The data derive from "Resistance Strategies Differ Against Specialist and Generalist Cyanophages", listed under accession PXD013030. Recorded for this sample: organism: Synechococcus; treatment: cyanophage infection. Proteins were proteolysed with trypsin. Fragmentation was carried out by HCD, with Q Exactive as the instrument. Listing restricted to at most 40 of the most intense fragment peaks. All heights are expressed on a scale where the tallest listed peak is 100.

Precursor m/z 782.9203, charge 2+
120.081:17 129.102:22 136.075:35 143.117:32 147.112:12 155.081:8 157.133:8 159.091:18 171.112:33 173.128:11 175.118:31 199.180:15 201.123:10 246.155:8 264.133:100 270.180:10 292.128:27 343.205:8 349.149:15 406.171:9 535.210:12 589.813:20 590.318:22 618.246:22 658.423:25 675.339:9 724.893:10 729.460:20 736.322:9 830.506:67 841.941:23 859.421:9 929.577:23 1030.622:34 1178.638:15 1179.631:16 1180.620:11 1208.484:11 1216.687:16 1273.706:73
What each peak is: Y immonium = 136.08; int TV-28 = 173.13; y1 = 175.12; int TV = 201.12; a2 = 264.13; b2 = 292.13; b3 = 349.15; b4 = 406.17; b5 = 535.21; b6-18 = 618.25; y6 = 658.42; y7 = 729.46; y8 = 830.51; y9 = 929.58; y10 = 1030.62; y12 = 1216.69; y13 = 1273.71
Suggested sequence: (+57.02)-AYGGETVTAGSILIR
Posterior probability: 0.70
Precursor neutral mass: 1563.826 Da